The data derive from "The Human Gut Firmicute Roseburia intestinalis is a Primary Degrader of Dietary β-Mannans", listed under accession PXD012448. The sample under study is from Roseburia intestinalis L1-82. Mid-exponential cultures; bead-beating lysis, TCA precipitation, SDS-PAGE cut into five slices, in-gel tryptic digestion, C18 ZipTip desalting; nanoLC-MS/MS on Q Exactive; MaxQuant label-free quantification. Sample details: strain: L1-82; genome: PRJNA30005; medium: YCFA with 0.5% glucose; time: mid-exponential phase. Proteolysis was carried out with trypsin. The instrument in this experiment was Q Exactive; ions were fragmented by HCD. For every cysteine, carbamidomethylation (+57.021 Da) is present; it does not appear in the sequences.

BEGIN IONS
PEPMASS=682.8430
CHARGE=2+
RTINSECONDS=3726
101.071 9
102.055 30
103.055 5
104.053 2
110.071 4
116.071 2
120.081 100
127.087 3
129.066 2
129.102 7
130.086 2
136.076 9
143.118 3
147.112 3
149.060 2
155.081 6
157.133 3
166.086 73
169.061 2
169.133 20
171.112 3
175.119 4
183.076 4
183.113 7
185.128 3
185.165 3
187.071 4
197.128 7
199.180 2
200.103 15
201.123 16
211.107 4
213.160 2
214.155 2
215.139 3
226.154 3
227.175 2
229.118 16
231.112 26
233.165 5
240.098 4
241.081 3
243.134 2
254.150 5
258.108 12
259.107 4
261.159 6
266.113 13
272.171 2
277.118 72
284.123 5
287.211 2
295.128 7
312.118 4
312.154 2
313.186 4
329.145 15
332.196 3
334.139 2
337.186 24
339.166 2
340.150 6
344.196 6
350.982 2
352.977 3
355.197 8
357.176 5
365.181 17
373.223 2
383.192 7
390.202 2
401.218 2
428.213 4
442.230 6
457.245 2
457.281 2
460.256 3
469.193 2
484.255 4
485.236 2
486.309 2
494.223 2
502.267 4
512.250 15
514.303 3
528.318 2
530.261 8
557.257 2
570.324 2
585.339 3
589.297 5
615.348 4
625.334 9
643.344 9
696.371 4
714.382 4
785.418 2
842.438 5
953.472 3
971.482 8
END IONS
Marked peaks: {"101.07": "imm(Q)", "102.06": "a1", "120.08": "imm(F)", "127.09": "int. GP-CO", "155.08": "int. GP", "157.13": "int. LA-CO", "166.09": "y1", "169.06": "b2-H2O", "169.13": "int. PV-CO", "185.13": "int. LA", "187.07": "b2", "197.13": "int. PV", "200.10": "int. AQ", "201.12": "int. EV-CO", "211.11": "int. EV-H2O", "229.12": "int. EV", "233.17": "int. FL-CO", "240.10": "int. QE-H2O", "254.15": "int. GPV", "258.11": "int. QE", "261.16": "int. FL", "266.11": "b3-H2O", "277.12": "y2-H2O", "284.12": "b3", "295.13": "y2", "313.19": "int. LAQ", "329.15": "int. AQE", "332.20": "int. FLA", "339.17": "int. QEV-H2O", "344.20": "int. PVF", "355.20": "a4", "357.18": "int. QEV", "365.18": "b4-H2O", "383.19": "b4", "401.22": "int. GPVF", "428.21": "int. AQEV", "442.23": "int. LAQE", "457.28": "int. PVFL", "460.26": "int. FLAQ", "502.27": "a5", "512.25": "b5-H2O", "528.32": "int. PVFLA", "530.26": "b5", "615.35": "a6", "625.33": "b6-H2O", "643.34": "b6", "696.37": "b7-H2O", "714.38": "b7", "842.44": "b8", "953.47": "b9-H2O", "971.48": "b9"}
Hits:
* EGPVFLAQEVEF (99%)
Molecular formula: C64H93N13O20 | Theoretical neutral mass: 1363.6660 Da | Mass error: +4.0 ppm | Bond coverage: 10 of 11 | Protein match: Dihydroorotate dehydrogenase B (NAD(+)), electron transfer subunit (pyrK, C7G706) | Organism: Roseburia intestinalis | Observed mass: 1363.671 Da | Order not shown by the fragments: E1-G2